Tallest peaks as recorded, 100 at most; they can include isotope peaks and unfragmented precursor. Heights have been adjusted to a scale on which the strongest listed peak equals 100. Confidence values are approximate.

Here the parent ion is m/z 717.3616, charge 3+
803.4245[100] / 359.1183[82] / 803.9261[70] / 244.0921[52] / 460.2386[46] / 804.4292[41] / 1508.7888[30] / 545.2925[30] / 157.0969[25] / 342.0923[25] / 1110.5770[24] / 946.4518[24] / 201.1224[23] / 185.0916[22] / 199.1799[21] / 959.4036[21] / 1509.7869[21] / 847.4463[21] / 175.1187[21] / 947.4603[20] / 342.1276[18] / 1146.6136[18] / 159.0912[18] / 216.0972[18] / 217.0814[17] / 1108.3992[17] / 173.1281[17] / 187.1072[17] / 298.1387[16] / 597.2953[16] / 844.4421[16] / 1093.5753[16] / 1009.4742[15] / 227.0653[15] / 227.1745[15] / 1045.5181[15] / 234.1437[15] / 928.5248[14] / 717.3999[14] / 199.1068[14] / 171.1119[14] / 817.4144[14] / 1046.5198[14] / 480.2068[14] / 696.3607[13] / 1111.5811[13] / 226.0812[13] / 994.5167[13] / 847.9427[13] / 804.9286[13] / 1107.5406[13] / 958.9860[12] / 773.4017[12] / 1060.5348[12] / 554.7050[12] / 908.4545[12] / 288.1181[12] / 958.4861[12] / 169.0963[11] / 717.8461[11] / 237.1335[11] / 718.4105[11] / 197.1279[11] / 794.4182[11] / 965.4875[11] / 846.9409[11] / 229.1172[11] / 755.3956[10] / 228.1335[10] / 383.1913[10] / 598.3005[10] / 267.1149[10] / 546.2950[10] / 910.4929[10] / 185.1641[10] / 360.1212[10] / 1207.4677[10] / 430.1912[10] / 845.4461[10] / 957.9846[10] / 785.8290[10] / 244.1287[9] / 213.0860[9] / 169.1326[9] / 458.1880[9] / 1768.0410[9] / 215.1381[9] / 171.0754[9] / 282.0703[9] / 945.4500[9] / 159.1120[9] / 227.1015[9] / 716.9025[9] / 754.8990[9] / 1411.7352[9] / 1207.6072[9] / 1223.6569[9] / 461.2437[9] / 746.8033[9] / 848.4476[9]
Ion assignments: 234.1437: y2 +SK; 460.2386: y4 +PE; 597.2953: y5 +H; 696.3607: y6 +V; 910.4929: y8 +TL; 1110.5770: y10 +AE; 1223.6569: y11 +I; 1411.7352: y13 +TS; 1508.7888: y14 +P; 754.8990: y14(2+); 803.4245: y15(2+) +P; 846.9409: y16(2+) +S; 244.0921: b2 +DQ; 359.1183: b3 +D; 458.1880: b4 +V; 794.4182: y15-H2O(2+); 226.0812: b2-H2O; 227.0653: b2-NH3; 342.0923: b3-NH3; 216.0972: a2; 430.1912: a4; 383.1913: int SPPT; 360.1212: b3 M+1; 461.2437: y4 M+1; 598.3005: y5 M+1; 755.3956: y14(2+) M+1; 803.9261: y15(2+) M+1; 804.4292: y15(2+) M+2; 804.9286: y15(2+) M+3; 847.4463: y16(2+) M+1; 847.9427: y16(2+) M+2; 848.4476: y16(2+) M+3; 1111.5811: y10 M+1; 1509.7869: y14 M+1
Top candidate: DQDVSPPTSIAETLVHPESK
Estimated probability: 0.99
Mods: none; Chemical formula: C92H148N24O35; Theoretical neutral mass: 2149.0539 Da; Matched intensity: 46%; Cleavages seen: 13 of 19; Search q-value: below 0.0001; Protein match: Uncharacterized LOC115594137 (si:dkey-250d21.1, A0A671VPK0); Protein positions: 1833-1852; Precursor neutral mass: 2149.063 Da

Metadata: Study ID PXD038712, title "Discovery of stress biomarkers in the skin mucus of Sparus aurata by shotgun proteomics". Sample source (organism): Sparus aurata. Protease for the digest: trypsin. The mass spectrometer was Q Exactive.